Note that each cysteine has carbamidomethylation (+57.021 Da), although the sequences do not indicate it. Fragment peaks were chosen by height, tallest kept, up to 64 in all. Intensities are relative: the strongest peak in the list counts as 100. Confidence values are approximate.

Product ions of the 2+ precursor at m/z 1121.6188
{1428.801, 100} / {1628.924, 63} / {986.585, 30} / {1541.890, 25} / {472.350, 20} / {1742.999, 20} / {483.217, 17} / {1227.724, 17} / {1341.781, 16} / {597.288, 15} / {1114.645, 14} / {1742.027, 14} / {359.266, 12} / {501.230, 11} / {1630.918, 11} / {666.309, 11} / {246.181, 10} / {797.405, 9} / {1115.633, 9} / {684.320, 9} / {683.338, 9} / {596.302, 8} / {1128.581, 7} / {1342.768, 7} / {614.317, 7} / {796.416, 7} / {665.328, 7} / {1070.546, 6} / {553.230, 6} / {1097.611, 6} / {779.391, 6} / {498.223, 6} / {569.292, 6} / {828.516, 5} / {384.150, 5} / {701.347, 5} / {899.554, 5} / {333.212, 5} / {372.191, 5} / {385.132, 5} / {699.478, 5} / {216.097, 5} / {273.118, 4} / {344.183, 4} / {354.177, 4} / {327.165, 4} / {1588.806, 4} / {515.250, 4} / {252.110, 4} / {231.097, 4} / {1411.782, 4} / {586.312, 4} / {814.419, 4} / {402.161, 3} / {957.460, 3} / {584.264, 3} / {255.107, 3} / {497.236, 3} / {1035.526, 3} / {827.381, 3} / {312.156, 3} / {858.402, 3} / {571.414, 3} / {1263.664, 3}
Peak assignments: no assignments
Possible sequences: no reliable match

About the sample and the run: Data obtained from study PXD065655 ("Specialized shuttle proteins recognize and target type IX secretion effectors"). Taxon: Flavobacterium johnsoniae. Sample conditions: strain: CJ1827 (streptomycin-resistant derivative of ATCC 17061); material: cell lysate; medium: Casitone Yeast Extract (CYE); extract: anti-GFP co-immunoprecipitation after DSSO cross-linking. Cleaved with trypsin. Instrument of acquisition: Q Exactive Plus. Peaks come from MaxQuant's processed lists, in which most multiply charged fragments are given as 1+.